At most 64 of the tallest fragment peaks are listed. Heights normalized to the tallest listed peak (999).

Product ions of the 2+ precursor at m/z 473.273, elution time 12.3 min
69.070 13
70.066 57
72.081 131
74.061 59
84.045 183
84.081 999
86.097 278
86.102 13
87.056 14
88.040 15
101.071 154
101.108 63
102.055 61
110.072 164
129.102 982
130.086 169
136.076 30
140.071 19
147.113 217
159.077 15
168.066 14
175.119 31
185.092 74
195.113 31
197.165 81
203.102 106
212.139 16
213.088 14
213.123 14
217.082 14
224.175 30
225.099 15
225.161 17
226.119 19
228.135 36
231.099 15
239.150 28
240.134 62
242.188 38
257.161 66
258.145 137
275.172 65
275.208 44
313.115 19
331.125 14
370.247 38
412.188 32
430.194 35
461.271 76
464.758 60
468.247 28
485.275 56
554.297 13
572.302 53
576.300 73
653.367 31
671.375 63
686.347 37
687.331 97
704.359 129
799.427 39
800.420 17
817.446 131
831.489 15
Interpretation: KLQDSVQK, high, 99%
Modified residues: none
Monoisotopic mass: 944.5291 Da
Matched intensity: 80%
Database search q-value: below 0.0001
Source protein: SQOR (MEDL_47645, A0A8S3TYS5)
Location: 84-91
Measured neutral mass: 944.531 Da
Interpreted peaks: 147.11 -> y1, 275.17 -> y2, 461.27 -> y4, 576.30 -> y5, 704.36 -> y6, 817.45 -> y7, 242.19 -> b2, 370.25 -> b3, 485.28 -> b4, 572.30 -> b5, 671.38 -> b6, 799.43 -> b7, 129.10 -> y1-18, 130.09 -> y1-17, 257.16 -> y2-18, 258.15 -> y2-17, 686.35 -> y6-18, 687.33 -> y6-17, 800.42 -> y7-17, 224.18 -> b2-18, 225.16 -> b2-17, 468.25 -> b4-17, 554.30 -> b5-18, 653.37 -> b6-18, 101.11 -> a1, 464.76 -> prec-17^2, 313.12 -> internal-QDS-18, 331.13 -> internal-QDS, 430.19 -> internal-QDSV, 72.08 -> imm. V, 84.05 -> imm. Q-17, 84.08 -> imm. K-17, 86.10 -> imm. L/I, 88.04 -> imm. D, 101.07 -> imm. Q

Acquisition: The origin of the sample is Mytilus edulis. Conditions of this sample: material: digestive gland mitochondria; extract: phosphoprotein enrichment; treatment: hypoxia-reoxygenation (10 min anoxia, 15 min reoxygenation). Peptides were generated by digestion with trypsin. MS/MS acquired on Q Exactive.